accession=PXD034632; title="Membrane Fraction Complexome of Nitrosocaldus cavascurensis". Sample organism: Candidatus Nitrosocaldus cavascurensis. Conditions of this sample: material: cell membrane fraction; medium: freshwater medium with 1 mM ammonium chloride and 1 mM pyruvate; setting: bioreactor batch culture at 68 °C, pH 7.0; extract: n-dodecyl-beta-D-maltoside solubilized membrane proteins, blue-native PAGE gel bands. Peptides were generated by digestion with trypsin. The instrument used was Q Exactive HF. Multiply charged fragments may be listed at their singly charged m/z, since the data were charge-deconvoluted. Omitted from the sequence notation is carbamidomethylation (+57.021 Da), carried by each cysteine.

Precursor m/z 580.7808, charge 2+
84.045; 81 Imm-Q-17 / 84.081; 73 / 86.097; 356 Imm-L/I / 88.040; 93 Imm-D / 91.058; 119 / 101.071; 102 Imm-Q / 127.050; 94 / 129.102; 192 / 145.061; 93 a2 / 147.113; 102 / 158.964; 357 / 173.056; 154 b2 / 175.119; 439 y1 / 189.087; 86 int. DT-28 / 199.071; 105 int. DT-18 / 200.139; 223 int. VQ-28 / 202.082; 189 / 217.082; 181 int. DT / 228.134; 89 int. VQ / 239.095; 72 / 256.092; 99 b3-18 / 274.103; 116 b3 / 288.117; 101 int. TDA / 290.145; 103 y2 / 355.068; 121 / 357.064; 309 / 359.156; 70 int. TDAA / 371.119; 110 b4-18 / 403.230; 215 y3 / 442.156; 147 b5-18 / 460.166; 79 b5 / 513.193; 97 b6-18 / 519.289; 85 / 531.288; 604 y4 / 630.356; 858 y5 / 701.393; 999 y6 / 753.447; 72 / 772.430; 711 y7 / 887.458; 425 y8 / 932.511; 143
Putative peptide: GDTDAAVQLDR, probability 99%
Mods: none
Elemental formula: C46H77N15O20
Share of listed intensity explained: 78%
Cleavages seen: 9 of 10
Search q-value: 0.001
Measured neutral mass: 1159.547 Da
Termini: one end was not made by the enzyme